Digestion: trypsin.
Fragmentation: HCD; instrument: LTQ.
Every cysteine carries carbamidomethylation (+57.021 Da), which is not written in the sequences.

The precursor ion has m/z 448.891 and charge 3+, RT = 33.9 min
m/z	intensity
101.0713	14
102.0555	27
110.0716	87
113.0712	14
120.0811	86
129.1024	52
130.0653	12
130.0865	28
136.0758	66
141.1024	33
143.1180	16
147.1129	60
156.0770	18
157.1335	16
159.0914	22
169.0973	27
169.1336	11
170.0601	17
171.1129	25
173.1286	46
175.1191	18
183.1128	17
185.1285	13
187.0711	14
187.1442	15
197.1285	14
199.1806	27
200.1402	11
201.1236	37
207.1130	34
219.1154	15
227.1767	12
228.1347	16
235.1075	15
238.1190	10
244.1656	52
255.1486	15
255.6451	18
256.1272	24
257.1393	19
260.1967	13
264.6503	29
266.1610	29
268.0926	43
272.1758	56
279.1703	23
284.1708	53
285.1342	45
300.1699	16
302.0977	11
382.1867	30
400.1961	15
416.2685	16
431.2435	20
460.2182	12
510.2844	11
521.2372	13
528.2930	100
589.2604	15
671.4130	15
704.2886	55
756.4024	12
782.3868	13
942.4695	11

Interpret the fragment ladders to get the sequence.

The precursor is at m/z 448.891, its charge is 3+, and its neutral mass is 1343.651 Da.

y series, read from the C-terminus, starting from water plus a proton (19.018):
y1 147.1129: +128.0951 = K
y2 284.1708: +137.0579 = H
y3 431.2435: +147.0727 = F
y4 528.2930: +97.0495 = P
y6 756.4024: +228.1094 = a gap that fits D + L/I, or E + V, or M + P (order open)
y ion 942.4695: +186.0671 = a gap that fits W, or A + D, or E + G (order open)
Subtracting the last y ion from MH+: 402.19 = an open gap

b series, N-terminal residue first, counted from a proton (1.007):
b2 169.0973: +168.0900 = a gap that fits A + P (order open)
b3 256.1272: +87.0299 = S
b5 460.2182: +204.0910 = a gap that fits F + G (order open)
b6 589.2604: +129.0422 = E
b7 704.2886: +115.0282 = D

From b 256.1272, y 942.4695 and the neutral mass: 147.07 = F
From b 460.2182, y 942.4695 and the neutral mass: 57.02 = G
From b 704.2886, y 528.2930 and the neutral mass: 113.08 = L/I

What the steps support is <gap 168.0900>SFGEDLPFHK; they leave the rest open. L is written for L/I.

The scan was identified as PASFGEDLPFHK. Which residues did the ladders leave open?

- PA: calculated 168.090, observed 168.0900
Its calculated mass is 1343.651 Da, and the precursor gives 1343.651.

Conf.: firm
Ions assigned: 102.0555 (imm(E)), 110.0716 (imm(H)), 120.0811 (imm(F)), 129.1024 (y1-H2O), 130.0865 (y1-NH3), 141.1024 (a2), 147.1129 (y1), 169.0973 (b2), 228.1347 (a3), 238.1190 (b3-H2O), 256.1272 (b3), 264.6503 (y4++), 266.1610 (y2-H2O), 284.1708 (y2), 302.0977 (int(GED)), 382.1867 (int(PFH)), 431.2435 (y3), 460.2182 (b5), 510.2844 (y4-H2O), 528.2930 (y4), 589.2604 (b6), 704.2886 (b7), 756.4024 (y6), 942.4695 (y8)